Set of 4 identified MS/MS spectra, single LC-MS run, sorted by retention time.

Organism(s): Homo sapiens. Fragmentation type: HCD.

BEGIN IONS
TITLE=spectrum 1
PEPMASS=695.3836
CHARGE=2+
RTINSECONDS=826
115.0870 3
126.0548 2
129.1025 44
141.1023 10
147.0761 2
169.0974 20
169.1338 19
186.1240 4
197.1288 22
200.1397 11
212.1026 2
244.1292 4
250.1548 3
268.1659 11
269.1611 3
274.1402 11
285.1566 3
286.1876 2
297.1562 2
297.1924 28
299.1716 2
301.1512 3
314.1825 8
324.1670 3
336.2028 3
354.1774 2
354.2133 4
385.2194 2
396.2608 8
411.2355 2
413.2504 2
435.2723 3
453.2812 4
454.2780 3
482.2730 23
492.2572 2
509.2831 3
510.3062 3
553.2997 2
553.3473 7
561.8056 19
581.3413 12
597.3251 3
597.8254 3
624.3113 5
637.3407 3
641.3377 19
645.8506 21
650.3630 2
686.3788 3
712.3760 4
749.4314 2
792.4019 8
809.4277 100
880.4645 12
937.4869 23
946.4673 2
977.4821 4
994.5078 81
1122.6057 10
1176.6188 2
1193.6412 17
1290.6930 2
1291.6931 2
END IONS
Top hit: VPAKGGAPAPSRGPQ (confidence 99%)
Matched peaks: 141.1023: internal-PA-CO, 147.0761: y1, 169.0974: internal-PA, 169.1338: a2, 186.1240: internal-KG, 197.1288: b2, 200.1397: internal-AK, 244.1292: y2, 250.1548: b3-H2O, 268.1659: b3, 297.1562: internal-GAPA, 297.1924: internal-PAK, 301.1512: y3, 314.1825: internal-AKGG, 354.2133: internal-PAKG, 396.2608: b4, 411.2355: internal-PAKGG, 435.2723: b5-H2O, 453.2812: b5, 482.2730: internal-PAKGGA, 509.2831: internal-PAPSR, 510.3062: b6, 553.3473: a7, 561.8056: y12 2+, 581.3413: b7, 597.3251: y13 2+, 597.8254: y13 2+ M+1, 624.3113: y6-NH3, 637.3407: y14-NH3 2+, 641.3377: y6, 645.8506: y14 2+, 686.3788: precursor-H2O 2+, 712.3760: y7, 749.4314: b9, 792.4019: y8-NH3, 809.4277: y8, 880.4645: y9, 937.4869: y10, 977.4821: y11-NH3, 994.5078: y11, 1122.6057: y12, 1176.6188: y13-NH3, 1193.6412: y13, 1290.6930: y14, 1291.6931: y14 M+1

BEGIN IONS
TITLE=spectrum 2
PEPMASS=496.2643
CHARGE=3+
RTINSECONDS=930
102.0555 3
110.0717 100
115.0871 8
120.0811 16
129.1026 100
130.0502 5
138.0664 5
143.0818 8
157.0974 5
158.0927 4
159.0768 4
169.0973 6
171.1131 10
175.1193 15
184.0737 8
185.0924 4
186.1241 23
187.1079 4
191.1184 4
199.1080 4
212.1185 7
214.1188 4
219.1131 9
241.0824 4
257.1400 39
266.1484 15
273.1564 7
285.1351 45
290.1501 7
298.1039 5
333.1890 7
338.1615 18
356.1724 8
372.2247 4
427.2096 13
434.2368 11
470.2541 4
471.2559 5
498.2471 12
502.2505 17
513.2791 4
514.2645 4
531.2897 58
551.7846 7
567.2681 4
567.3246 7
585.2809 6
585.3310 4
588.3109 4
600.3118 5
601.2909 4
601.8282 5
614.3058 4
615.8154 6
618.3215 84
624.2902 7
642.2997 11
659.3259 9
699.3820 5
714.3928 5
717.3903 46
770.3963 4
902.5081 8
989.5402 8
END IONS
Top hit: HFAAASGKVSPTASR (confidence 99%)
Matched peaks: 110.0717: imm. H, 115.0871: internal-AA-CO, 120.0811: imm. F, 143.0818: internal-AA, 157.0974: internal-SP-CO, 158.0927: y1-NH3, 159.0768: internal-AS, 169.0973: internal-VS-H2O, 171.1131: internal-PT-CO, 175.1193: y1, 185.0924: internal-SP, 186.1241: internal-GK, 187.1079: internal-VS, 191.1184: internal-FA-CO, 199.1080: internal-PT, 214.1188: internal-AAA, 219.1131: internal-FA, 257.1400: a2, 266.1484: y5 2+, 273.1564: internal-SGK, 285.1351: b2, 290.1501: internal-FAA, 333.1890: y3, 338.1615: b3-H2O, 356.1724: b3, 372.2247: internal-SGKV, 427.2096: b4, 434.2368: y4, 470.2541: a5, 498.2471: b5, 513.2791: y5-H2O, 514.2645: y5-NH3, 531.2897: y5, 567.2681: b6-H2O, 585.2809: b6, 600.3118: y6-H2O, 601.2909: y6-NH3, 601.8282: y13 2+, 614.3058: a7, 618.3215: y6, 624.2902: b7-H2O, 642.2997: b7, 699.3820: y7-H2O, 717.3903: y7, 770.3963: b8, 902.5081: y9, 989.5402: y10

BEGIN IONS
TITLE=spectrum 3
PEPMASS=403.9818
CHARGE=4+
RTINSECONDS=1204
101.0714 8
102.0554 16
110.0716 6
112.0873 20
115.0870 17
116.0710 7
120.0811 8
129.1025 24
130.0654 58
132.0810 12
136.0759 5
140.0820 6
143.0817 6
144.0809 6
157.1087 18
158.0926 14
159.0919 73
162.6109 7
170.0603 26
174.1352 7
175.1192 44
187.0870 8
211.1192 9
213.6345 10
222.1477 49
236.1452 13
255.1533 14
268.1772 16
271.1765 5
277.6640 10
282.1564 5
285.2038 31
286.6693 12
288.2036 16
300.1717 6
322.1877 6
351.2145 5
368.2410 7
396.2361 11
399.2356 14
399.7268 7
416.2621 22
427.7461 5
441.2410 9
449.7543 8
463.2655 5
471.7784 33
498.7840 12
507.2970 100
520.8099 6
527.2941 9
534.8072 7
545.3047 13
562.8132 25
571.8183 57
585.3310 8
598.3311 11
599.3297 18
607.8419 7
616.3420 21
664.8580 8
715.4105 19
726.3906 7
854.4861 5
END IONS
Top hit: (carb)-LKWEAARVAEQLR (confidence 90%)
Matched peaks: 101.0714: imm. Q, 102.0554: imm. E, 112.0873: imm. R-NH3, 115.0870: internal-AA-CO, 129.1025: a1, 143.0817: internal-AA, 157.1087: y1-H2O, 158.0926: y1-NH3, 159.0919: imm. W, 175.1192: y1, 271.1765: y2-NH3, 288.2036: y2, 300.1717: b7 3+, 399.2356: y3-NH3, 399.7268: precursor-NH3 4+, 416.2621: y3, 427.7461: y7-NH3 2+, 463.2655: y8-NH3 2+, 471.7784: y8 2+, 498.7840: y9-NH3 2+, 507.2970: y9 2+, 527.2941: y4-H2O, 534.8072: b9 2+, 545.3047: y4, 562.8132: y10-H2O 2+, 571.8183: y10 2+, 598.3311: y5-H2O, 616.3420: y5, 664.8580: y11 2+, 715.4105: y6, 854.4861: y7-NH3

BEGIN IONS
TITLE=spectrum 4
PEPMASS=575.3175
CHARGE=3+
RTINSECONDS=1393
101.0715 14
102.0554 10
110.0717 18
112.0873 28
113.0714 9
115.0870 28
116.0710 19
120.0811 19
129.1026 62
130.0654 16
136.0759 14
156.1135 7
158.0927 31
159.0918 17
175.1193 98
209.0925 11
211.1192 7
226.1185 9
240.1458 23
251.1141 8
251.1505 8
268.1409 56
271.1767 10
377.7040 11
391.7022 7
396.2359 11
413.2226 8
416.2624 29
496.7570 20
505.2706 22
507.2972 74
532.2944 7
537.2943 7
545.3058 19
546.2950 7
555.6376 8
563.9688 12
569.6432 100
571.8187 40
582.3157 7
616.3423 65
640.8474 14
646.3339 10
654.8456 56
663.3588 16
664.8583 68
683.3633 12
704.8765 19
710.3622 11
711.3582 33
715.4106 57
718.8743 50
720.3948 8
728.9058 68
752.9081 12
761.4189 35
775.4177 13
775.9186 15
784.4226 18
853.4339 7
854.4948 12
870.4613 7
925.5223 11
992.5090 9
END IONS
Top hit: (pyro)-QRKWEAARVAEQLR (confidence 99%)
Matched peaks: 101.0715: imm. Q, 102.0554: imm. E, 112.0873: imm. R-NH3, 158.0927: y1-NH3, 159.0918: imm. W, 175.1193: y1, 240.1458: a2, 251.1141: b2-NH3, 268.1409: b2, 271.1767: y2-NH3, 391.7022: b6 2+, 396.2359: b3, 416.2624: y3, 496.7570: b8-NH3 2+, 505.2706: b8 2+, 507.2972: y9 2+, 545.3058: y4, 546.2950: b9-NH3 2+, 569.6432: precursor-NH3 3+, 571.8187: y10 2+, 582.3157: b4, 616.3423: y5, 646.3339: b11-NH3 2+, 654.8456: b11 2+, 664.8583: y11 2+, 683.3633: a5, 710.3622: b12-NH3 2+, 711.3582: b5, 715.4106: y6, 718.8743: b12 2+, 720.3948: y12-NH3 2+, 728.9058: y12 2+, 775.4177: b13 2+, 775.9186: b13 2+ M+1, 853.4339: b7, 925.5223: y8-NH3, 992.5090: b8-NH3